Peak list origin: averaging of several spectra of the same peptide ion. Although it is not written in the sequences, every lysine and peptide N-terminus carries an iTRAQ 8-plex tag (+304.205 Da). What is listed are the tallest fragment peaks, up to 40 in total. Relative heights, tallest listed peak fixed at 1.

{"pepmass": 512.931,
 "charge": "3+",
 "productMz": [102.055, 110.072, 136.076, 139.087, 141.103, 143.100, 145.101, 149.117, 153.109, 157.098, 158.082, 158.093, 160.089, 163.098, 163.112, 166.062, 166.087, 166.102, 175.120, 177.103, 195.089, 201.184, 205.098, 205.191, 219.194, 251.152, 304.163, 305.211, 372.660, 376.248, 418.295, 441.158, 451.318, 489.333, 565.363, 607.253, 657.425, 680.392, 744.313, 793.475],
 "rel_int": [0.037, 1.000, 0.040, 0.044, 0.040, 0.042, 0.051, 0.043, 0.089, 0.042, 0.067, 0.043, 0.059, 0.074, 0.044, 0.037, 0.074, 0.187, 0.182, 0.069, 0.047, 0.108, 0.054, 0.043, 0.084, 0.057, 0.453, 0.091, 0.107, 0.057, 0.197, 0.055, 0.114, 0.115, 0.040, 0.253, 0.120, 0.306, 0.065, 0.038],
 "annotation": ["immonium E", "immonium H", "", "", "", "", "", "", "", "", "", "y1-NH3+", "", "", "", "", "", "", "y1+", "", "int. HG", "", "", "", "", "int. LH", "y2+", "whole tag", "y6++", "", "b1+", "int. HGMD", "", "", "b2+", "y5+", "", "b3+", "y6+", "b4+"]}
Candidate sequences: {"LFDLHGMDER": "99%"}
PTMs: only the fixed ones
Monoisotopic mass: 1535.7709 Da
Explained intensity: 64%
From protein: NADH-quinone oxidoreductase subunit C/D (nuoC, P33599)
Species: Escherichia coli
Order taken from the database: G6-D8

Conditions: The sample was prepared from Escherichia coli. Ion dissociation was performed by HCD.